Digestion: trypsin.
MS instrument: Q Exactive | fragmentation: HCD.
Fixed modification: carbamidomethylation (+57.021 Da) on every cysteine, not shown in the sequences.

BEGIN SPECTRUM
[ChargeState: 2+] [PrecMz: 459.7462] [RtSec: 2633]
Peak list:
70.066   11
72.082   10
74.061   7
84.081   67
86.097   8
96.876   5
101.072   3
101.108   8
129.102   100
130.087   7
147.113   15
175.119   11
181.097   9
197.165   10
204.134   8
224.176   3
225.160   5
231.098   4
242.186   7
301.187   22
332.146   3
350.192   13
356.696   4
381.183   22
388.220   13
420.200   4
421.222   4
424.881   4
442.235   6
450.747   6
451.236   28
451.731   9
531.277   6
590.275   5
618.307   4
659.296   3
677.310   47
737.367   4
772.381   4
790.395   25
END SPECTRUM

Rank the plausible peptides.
{"KLSSDSPGK": "90%"}

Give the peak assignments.
70.066,imm(P)
84.081,imm(K-NH3)
86.097,imm(L/I)
101.108,a1
129.102,y1-H2O
130.087,y1-NH3
147.113,y1
204.134,y2
224.176,b2-H2O
225.160,b2-NH3
242.186,b2
301.187,y3
388.220,y4
450.747,p-H2O++
451.236,p-NH3++
531.277,b5
590.275,y6
618.307,b6
659.296,y7-H2O
677.310,y7
772.381,b8
790.395,y8

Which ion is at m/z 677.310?
Ion y7 is the peak at m/z 677.310: the last 7 residues (SSDSPGK), charge 1+.